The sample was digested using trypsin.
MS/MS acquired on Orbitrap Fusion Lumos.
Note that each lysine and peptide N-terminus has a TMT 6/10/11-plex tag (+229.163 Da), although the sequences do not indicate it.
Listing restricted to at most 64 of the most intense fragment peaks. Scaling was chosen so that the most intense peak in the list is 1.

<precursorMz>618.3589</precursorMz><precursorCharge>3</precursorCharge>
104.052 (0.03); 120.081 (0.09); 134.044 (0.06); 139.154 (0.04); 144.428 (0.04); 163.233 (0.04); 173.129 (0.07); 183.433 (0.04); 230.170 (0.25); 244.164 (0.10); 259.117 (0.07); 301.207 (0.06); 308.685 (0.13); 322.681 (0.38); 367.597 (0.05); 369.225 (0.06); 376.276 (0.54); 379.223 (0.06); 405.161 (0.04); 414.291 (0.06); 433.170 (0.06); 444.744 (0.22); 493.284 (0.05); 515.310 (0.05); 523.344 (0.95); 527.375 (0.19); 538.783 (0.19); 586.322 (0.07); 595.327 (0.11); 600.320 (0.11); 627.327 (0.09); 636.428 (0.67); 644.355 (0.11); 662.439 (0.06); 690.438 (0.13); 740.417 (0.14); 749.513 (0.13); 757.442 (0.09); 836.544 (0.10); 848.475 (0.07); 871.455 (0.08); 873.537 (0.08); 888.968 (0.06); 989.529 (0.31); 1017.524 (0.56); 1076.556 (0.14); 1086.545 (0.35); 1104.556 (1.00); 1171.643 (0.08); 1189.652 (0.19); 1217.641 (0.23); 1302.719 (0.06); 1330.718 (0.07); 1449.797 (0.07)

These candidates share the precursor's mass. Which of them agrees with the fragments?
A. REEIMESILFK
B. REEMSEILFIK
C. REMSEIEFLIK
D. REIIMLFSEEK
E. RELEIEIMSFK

A. b and y ions matched to peaks: 15 for A, 8 for B, 4 for C, 2 for D and 6 for E.

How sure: firm, 99%
Annotation:
y1 376.276
y2 523.344
y3 636.428
y4 749.513
y5 836.544
b2 515.310
b3 644.355
b3^2 322.681
b4 757.442
b4^2 379.223
b5^2 444.744
b6 1017.524
b7 1104.556
b8 1217.641
b9 1330.718
y10-18 1449.797
b3-17 627.327
b4-17 740.417
b5-17 871.455
b7-18 1086.545
b8-18^2 600.320
a6 989.529
a7 1076.556
a8 1189.652
imm(M) 104.052
imm(F) 120.081
whole tag 230.170